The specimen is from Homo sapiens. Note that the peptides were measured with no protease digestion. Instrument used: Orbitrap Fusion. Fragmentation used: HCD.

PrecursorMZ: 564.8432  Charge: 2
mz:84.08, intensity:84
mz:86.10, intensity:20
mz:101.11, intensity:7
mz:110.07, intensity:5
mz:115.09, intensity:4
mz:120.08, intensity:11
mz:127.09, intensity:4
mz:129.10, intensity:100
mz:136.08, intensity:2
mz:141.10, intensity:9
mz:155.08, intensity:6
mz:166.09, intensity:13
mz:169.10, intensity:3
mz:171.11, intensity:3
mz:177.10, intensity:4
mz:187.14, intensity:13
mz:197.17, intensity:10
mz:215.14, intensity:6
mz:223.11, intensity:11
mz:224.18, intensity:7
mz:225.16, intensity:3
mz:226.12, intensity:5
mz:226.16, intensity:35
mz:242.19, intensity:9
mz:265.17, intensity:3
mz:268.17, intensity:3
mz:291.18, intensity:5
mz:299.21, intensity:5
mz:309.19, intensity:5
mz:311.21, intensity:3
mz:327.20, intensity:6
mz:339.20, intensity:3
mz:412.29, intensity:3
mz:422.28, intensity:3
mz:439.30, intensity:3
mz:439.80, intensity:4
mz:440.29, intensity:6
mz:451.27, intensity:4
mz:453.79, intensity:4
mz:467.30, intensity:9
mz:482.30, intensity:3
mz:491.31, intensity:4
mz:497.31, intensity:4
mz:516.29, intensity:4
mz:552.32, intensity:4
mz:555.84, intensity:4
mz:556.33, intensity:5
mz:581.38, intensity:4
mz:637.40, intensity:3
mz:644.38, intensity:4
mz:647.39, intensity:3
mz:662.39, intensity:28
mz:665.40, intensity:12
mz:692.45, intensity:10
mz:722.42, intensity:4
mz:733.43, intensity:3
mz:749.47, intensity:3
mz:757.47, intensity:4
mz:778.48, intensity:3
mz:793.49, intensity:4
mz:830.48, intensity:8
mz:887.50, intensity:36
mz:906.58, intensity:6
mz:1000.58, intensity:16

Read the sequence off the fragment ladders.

The precursor at m/z 564.8432, charge 2+, has a neutral mass of 1127.672 Da.

y series, read from the C-terminus, beginning at water plus a proton (19.018):
y1 166.09: +147.07 = F
y2 223.11: +57.02 = G
y? 662.39: +439.28 = unidentified residues
y? 733.43: +71.04 = A
y? 830.48: +97.05 = P
y? 887.50: +57.02 = G
y? 1000.58: +113.08 = L/I
Subtract the last y ion from the whole peptide (MH+): 128.10 = K

The b ladder begins at 1.007 (a proton) and is read from the N-terminus:
b2 242.19: +241.18 = a gap (could be K + L/I, in either order)
b3 299.21: +57.02 = G
b5 467.30: +168.09 = a gap (could be A + P, in either order)
b7 692.45: +225.15 = a gap (could be K + P, in either order)
b8 793.49: +101.04 = T
b9 906.58: +113.09 = L/I
How far from the last b ion to MH+ minus water? 204.09 = a gap (could be F + G, in either order)

What the steps support is KLGPA<gap 225.15>TLGF; they leave the rest open. Mass does not tell L from I, so L stands for either.

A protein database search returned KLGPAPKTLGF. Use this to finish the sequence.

Gap 225.15 -> PK (225.148)
Its calculated mass is 1127.670 Da, and the precursor gives 1127.672.

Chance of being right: 99%
Peak annotations: y1 +F (166.09), y2 +G (223.11), y6 (662.39), y7 +A (733.43), y8 +P (830.48), y9 +G (887.50), y10 +L (1000.58), b2 +KL (242.19), b3 +G (299.21), b5 +PA (467.30), b7 +PK (692.45), b8 +T (793.49), b9 +L (906.58), b9^2 (453.79), b10^2 +G (482.30), y6-H2O (644.38), b2-H2O (224.18), b2-NH3 (225.16), a1 (101.11), a5 (439.30), precursor-H2O^2 (555.84), precursor-NH3^2 (556.33), internal GPA (226.12), internal LGP (268.17), internal PKT-H2O (309.19), internal PKT (327.20), internal LGPA (339.20), internal PKTL (440.29), internal PKTLG (497.31), imm(K-NH3) (84.08), imm(L/I) (86.10), imm(F) (120.08)